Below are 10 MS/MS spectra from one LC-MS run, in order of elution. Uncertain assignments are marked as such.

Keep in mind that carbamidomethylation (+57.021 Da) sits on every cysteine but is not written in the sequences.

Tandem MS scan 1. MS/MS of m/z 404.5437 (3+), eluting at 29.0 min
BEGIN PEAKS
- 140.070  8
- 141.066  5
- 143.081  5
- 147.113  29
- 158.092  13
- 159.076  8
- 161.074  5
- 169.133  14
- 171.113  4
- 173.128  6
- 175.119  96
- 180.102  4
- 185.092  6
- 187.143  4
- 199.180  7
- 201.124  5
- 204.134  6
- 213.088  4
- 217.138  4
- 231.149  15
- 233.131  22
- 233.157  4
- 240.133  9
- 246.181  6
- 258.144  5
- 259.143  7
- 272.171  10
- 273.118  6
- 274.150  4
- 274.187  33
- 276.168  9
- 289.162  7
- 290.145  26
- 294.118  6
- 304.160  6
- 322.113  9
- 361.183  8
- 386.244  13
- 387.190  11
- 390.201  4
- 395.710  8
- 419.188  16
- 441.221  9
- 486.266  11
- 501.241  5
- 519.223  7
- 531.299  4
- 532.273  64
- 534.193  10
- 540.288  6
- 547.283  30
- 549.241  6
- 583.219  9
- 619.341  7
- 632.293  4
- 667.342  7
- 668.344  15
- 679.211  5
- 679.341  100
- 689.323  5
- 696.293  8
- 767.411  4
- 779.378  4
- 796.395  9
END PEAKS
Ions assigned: 175.119 (y1), 668.344 (y5), 158.092 (y1-NH3), 240.133 (int SGL-H2O), 441.221 (y3), 159.076 (b2), 540.288 (y4), 304.160 (y2), 258.144 (int SGL), 141.066 (b2-H2O), 779.378 (y6-NH3)
Plausible peptides: {"ASSGLQQVHER": "95%"}

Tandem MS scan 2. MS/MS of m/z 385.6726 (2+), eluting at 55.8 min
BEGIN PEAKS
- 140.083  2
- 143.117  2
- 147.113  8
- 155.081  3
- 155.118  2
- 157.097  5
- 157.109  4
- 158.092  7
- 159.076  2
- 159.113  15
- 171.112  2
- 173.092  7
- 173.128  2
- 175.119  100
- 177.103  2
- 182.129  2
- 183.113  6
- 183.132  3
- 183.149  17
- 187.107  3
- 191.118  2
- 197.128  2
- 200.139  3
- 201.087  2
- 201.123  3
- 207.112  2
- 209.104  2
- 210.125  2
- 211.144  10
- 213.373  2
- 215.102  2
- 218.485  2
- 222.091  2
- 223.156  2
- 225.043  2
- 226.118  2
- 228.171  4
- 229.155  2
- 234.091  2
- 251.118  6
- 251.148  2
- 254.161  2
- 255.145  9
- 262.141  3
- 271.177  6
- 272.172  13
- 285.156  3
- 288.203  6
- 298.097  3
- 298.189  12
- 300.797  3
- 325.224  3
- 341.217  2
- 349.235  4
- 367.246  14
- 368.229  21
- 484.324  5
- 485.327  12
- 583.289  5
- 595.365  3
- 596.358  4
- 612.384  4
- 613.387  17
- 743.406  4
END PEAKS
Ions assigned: no ion series assigned
Plausible peptides: no peptide assigned

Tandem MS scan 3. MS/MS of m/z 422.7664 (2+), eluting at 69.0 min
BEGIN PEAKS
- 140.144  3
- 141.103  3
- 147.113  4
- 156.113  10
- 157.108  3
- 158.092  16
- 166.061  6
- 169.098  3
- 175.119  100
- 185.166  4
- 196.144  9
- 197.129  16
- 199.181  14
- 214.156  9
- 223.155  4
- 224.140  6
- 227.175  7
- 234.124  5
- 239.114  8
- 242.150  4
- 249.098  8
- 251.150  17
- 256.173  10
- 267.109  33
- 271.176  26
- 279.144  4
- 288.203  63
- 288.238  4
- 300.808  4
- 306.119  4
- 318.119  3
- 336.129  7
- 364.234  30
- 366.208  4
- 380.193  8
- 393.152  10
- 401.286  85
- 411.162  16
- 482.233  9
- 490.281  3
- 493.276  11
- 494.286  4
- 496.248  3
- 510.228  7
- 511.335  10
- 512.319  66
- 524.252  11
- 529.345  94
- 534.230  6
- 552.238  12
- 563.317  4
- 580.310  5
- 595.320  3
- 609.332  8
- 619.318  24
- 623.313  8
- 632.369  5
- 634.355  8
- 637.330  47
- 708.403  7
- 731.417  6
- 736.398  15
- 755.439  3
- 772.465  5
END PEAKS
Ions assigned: no ion series assigned
Plausible peptides: none found

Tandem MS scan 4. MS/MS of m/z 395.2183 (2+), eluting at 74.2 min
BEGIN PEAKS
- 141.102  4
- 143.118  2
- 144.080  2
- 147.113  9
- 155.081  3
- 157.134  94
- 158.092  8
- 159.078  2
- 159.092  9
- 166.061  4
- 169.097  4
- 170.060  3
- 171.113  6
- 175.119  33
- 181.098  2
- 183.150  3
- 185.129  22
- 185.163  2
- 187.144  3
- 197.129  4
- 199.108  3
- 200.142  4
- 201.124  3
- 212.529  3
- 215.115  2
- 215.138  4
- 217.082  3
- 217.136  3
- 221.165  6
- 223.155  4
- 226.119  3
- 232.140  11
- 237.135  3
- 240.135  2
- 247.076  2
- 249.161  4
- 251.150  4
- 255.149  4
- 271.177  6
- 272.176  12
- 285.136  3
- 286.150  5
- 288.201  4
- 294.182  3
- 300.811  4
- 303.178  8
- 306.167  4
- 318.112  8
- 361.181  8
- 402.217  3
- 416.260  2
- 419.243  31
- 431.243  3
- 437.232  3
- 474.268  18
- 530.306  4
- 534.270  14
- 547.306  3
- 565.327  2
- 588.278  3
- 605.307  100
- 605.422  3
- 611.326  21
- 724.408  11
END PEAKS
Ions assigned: 605.307 (y5), 157.134 (a2), 175.119 (y1), 419.243 (y3), 185.129 (b2), 534.270 (y4), 318.112 (int ADM), 158.092 (y1-NH3), 271.177 (y2-NH3), 288.201 (y2), 588.278 (y5-NH3), 402.217 (y3-NH3), 247.076 (int DM)
Plausible peptides: {"AIADMLR": "85%"}
Probable co-eluting peptide: FKWIHIEGR/3 at m/z 395.89, with 232.140 (y2), 361.181 (y3), 474.268 (y4), 611.326 (y5), 724.408 (y6)

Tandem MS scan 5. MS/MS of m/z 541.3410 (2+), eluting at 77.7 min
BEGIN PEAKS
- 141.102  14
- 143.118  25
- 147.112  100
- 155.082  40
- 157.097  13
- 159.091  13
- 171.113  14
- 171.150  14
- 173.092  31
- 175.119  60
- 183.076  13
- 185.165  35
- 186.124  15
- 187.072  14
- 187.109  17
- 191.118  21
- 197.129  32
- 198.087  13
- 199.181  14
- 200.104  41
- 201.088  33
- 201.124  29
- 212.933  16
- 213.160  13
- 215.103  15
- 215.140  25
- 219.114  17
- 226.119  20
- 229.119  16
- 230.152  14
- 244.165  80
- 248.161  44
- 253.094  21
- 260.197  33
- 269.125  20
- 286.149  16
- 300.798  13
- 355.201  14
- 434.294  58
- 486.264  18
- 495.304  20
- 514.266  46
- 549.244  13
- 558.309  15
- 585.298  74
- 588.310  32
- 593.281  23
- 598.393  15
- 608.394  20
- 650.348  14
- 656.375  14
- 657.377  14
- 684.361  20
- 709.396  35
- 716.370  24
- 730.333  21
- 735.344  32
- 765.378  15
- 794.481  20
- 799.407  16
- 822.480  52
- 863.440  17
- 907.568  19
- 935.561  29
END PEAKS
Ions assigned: 147.112 (y1), 434.294 (y7²⁺), 822.480 (b7), 709.396 (b6), 260.197 (y2), 935.561 (b8), 495.304 (int IRPQ), 907.568 (a8), 187.109 (a2), 598.393 (y5), 215.103 (b2), 355.201 (b6²⁺)
Plausible peptides: {"VDIRPQLLK": "45%"}

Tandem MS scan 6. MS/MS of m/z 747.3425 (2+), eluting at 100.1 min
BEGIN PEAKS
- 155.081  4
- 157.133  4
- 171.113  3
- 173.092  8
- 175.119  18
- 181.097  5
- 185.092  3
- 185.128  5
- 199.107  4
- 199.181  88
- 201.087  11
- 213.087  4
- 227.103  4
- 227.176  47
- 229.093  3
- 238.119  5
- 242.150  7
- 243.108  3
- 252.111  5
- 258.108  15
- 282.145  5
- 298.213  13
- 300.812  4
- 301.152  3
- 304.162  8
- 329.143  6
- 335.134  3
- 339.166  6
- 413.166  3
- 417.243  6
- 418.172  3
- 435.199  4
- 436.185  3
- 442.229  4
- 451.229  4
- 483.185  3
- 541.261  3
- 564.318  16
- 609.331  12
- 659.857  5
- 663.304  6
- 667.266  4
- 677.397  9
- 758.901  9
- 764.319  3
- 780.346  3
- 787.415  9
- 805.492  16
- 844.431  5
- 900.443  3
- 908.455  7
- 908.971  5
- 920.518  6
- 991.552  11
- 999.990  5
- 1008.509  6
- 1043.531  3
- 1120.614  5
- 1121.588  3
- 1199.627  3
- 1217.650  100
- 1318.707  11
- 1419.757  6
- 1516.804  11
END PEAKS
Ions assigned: no ion series assigned
Plausible peptides: none found
Several fragments fit a peptide of similar m/z: IIAEGANGPTTPEADKIFLER/3 at m/z 748.06, with 175.119 (y1), 227.176 (b2), 298.213 (b3), 304.162 (y2), 417.243 (y3), 564.318 (y4), 677.397 (y5), 805.492 (y6), 920.518 (y7), 991.552 (y8), 1217.650 (y10), 1318.707 (y11), 1419.757 (y12), 1516.804 (y13)

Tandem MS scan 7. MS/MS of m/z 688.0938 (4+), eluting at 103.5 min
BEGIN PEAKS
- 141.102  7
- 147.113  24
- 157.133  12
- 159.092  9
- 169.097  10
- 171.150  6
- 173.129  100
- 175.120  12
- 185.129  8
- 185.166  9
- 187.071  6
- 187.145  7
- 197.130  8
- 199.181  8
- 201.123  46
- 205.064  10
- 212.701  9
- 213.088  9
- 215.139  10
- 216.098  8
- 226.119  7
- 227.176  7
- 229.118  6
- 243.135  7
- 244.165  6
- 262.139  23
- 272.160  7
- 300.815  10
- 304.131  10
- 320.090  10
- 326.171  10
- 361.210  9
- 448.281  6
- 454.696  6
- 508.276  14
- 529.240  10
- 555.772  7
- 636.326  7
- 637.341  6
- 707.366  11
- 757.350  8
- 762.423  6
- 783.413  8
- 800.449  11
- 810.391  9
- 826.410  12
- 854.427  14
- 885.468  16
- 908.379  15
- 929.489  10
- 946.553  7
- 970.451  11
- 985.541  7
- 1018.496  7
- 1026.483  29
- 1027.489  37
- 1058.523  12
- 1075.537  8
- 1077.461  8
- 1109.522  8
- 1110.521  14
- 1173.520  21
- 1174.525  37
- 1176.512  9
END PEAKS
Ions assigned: no ion series assigned
Plausible peptides: unknown

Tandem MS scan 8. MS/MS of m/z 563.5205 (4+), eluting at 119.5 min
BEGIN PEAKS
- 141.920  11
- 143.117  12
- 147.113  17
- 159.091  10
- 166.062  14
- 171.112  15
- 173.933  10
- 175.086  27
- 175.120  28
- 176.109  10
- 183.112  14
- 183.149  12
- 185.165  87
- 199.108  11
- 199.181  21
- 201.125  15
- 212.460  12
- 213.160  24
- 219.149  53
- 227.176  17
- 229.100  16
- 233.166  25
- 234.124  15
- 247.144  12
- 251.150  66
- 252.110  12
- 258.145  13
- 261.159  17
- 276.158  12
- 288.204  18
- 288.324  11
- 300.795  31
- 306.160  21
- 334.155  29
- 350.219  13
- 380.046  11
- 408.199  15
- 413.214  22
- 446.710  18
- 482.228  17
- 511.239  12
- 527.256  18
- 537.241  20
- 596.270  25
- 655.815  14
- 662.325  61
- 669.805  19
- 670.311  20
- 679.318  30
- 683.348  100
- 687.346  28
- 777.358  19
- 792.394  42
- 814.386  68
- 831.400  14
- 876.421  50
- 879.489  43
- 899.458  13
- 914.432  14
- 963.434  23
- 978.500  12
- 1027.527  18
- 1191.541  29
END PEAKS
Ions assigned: no ion series assigned
Plausible peptides: no peptide assigned

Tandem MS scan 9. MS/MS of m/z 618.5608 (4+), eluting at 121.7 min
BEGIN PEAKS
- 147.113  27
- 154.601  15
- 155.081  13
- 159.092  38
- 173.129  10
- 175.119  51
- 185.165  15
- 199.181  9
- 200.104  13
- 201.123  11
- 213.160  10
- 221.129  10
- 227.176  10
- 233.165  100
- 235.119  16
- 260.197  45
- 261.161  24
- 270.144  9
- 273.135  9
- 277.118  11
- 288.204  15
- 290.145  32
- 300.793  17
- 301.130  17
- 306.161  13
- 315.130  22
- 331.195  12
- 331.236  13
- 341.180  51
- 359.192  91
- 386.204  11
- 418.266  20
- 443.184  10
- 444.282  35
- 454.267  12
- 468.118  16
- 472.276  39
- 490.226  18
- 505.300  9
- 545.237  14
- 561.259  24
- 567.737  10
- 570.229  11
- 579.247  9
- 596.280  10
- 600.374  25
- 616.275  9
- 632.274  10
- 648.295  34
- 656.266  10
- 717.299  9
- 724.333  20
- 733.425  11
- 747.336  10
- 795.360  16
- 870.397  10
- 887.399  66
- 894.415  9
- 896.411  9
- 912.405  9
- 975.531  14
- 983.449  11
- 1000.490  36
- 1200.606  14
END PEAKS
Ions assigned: no ion series assigned
Plausible peptides: no peptide assigned

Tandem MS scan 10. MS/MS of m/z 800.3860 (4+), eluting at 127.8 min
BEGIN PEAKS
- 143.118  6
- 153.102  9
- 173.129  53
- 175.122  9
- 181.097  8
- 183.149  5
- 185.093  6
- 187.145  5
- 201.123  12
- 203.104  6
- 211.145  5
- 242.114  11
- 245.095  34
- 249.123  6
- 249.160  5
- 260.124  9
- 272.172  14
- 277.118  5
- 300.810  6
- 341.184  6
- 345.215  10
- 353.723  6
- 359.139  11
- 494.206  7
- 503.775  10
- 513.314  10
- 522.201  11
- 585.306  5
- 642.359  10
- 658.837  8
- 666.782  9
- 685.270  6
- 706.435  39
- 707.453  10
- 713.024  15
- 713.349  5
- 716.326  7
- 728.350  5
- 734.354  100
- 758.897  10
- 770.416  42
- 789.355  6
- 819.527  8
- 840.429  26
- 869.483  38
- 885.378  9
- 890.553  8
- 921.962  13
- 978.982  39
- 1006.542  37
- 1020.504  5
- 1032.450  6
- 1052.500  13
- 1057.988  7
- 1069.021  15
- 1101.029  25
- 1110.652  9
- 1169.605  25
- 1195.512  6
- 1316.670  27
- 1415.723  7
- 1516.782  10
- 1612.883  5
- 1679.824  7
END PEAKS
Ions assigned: no ion series assigned
Plausible peptides: unknown
Several fragments fit a peptide of similar m/z: SLPM[Oxidation]NYYTVFYHVQEQLPR/3 at m/z 801.06, with 201.123 (b2), 272.172 (y2), 513.314 (y4), 642.359 (y5), 770.416 (y6), 869.483 (y7), 885.378 (b7), 1006.542 (y8), 1169.605 (y9), 1316.670 (y10), 1516.782 (y12)

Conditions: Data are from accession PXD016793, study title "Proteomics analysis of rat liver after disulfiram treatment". Taxonomy: Rattus norvegicus. Sample conditions: strain: Sprague-Dawley; material: liver; treatment: disulfiram; dose: 100 mg/kg body weight; medium: standard diet; time: 12 weeks. Proteins were subjected to digestion with trypsin. Spectra from Q Exactive, fragmentation method HCD.